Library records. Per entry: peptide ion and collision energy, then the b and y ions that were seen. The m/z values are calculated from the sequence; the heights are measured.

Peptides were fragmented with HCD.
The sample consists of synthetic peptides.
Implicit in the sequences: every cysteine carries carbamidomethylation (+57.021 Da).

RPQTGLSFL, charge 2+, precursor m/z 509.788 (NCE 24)
132.102(53.0) y1,254.161(5.0) b2,279.170(62.0) y2,327.190(3.0) b6^2
366.202(13.0) y3,370.706(16.0) b7^2,382.220(4.0) b3,444.240(21.0) b8^2
483.267(3.0) b4,540.289(5.0) b5,637.356(2.0) y6,653.373(42.0) b6
740.405(100.0) b7,765.414(1.0) y7,887.473(86.0) b8

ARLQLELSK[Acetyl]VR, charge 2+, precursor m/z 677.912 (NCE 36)
175.119(100.0) y1,228.146(38.0) b2,274.187(12.0) y2,341.230(22.0) b3
356.211(2.0) b6^2,412.753(1.0) b7^2,444.293(10.0) y3,456.269(2.0) b8^2
469.288(15.0) b4,531.325(42.0) y4,541.322(4.0) b9^2,582.372(13.0) b5
642.393(14.0) y10^2,644.409(82.0) y5,711.415(57.0) b6,773.452(81.0) y6
824.499(30.0) b7,886.536(99.0) y7,911.531(34.0) b8,1014.594(53.0) y8
1081.636(46.0) b9,1127.678(87.0) y9,1180.705(23.0) b10

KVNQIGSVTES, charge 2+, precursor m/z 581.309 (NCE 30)
106.050(32.9) y1,228.171(7.3) b2,235.092(30.5) y2,336.140(42.7) y3
364.208(12.2) b7^2,464.267(47.6) b9^2,470.272(20.7) b4,583.356(50.0) b5
640.378(23.2) b6,727.410(63.4) b7,826.478(100.0) b8,927.526(64.6) b9
1056.568(18.3) b10

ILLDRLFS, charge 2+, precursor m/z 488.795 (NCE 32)
106.050(2.0) y1,227.175(18.0) b2,253.118(2.0) y2,522.303(7.0) y4
611.388(3.0) b5,637.330(15.0) y5,724.472(3.0) b6,750.414(100.0) y6
863.499(36.0) y7

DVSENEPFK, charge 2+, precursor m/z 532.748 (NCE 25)
147.113(2.0) y1,215.103(26.0) b2,302.135(3.0) b3,391.234(8.0) y3
425.701(7.0) y7^2,520.277(2.0) y4,634.320(9.0) y5,674.263(1.0) b6
763.362(8.0) y6,850.394(100.0) y7

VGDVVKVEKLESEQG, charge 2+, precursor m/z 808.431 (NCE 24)
157.097(4.0) b2,204.098(44.0) y2,272.124(38.0) b3,333.140(7.0) y3
371.193(66.0) b4,420.173(20.0) y4,470.261(45.0) b5,549.215(13.0) y5
573.804(8.0) y10^2,598.356(13.0) b6,598.848(5.0) b11^2,623.338(11.0) y11^2
642.364(5.0) b12^2,662.299(11.0) y6,672.872(25.0) y12^2,697.424(36.0) b7
706.885(42.0) b13^2,730.386(14.0) y13^2,758.896(13.0) y14^2,770.914(100.0) b14^2
790.394(31.0) y7,826.467(32.0) b8,919.437(32.0) y8,954.562(11.0) b9
1018.505(47.0) y9,1067.646(19.0) b10,1146.600(59.0) y10,1196.688(38.0) b11
1245.668(26.0) y11,1283.721(14.0) b12,1412.763(19.0) b13

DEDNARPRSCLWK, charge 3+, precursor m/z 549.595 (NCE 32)
147.113(51.3) y1,245.077(20.0) b2,333.192(16.2) y2,360.104(5.0) b3
473.750(11.2) y7^2,521.239(5.0) b9^2,551.801(3.8) y8^2,601.254(51.3) b10^2
657.796(86.2) b11^2,693.339(48.8) y5,701.285(6.2) b6,701.854(41.3) y11^2
750.836(100.0) b12^2,766.375(5.0) y12^2

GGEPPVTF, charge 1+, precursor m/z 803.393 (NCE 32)
166.086(3.0) y1,244.093(5.0) b3,267.134(31.0) y2,341.146(100.0) b4
366.202(3.0) y3,438.198(20.0) b5,463.255(50.0) y4,537.267(21.0) b6
638.314(12.0) b7